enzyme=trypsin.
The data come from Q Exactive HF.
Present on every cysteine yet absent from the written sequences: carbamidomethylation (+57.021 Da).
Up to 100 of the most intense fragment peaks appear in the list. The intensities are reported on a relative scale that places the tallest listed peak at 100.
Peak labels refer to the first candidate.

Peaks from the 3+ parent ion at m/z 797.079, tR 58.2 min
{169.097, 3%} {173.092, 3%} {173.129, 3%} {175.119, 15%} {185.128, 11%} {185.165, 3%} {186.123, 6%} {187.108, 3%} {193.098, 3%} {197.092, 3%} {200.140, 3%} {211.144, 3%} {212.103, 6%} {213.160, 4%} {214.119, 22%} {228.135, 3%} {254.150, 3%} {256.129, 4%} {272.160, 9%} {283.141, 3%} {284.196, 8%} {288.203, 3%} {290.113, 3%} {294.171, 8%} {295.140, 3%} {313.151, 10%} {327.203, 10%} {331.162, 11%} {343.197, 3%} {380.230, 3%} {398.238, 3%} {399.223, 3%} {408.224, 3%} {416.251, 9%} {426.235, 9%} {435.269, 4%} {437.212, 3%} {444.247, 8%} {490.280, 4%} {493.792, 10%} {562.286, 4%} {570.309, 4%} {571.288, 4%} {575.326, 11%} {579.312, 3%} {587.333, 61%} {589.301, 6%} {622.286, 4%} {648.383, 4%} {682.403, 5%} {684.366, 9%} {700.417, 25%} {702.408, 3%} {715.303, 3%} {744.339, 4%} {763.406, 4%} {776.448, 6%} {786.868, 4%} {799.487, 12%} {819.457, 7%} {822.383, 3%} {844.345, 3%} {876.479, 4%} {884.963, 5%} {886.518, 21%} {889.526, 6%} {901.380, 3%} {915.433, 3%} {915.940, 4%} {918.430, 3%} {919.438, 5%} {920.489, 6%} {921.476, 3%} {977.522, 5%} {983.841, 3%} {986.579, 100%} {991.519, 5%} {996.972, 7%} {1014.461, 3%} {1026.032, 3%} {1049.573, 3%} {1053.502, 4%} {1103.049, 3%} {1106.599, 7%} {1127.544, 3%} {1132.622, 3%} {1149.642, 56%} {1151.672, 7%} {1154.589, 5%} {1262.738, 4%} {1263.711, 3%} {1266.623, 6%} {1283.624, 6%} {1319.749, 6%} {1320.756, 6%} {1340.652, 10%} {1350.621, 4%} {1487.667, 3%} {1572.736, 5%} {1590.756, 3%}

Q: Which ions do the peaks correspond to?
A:
175.119,y1 +R
288.203,y2 +I
490.280,y4 +MA
587.333,y5 +P
294.171,y5++
700.417,y6 +L
799.487,y7 +V
886.518,y8 +S
1049.573,y9 +Y
1106.599,y10 +G
214.119,b2 +VN
327.203,b3 +L
763.406,b7
991.519,b9 +ID
1154.589,b10 +Y
1283.624,b11 +E
1340.652,b12 +G
1590.756,b14 +YS
570.309,y5-NH3
197.092,b2-NH3
1572.736,b14-H2O
786.868,b14-H2O++
186.123,a2
284.196,internal LIG
398.238,internal NLIG
437.212,internal IGEH

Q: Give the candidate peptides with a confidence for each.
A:
* VNLIGEHIDYEGYSVLPMAIR (99%)

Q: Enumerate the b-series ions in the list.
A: b2, b3, b7, b9, b10, b11, b12 and b14.

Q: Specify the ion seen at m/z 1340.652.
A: m/z 1340.652 is b12: the first 12 residues (VNLIGEHIDYEG), charge 1+.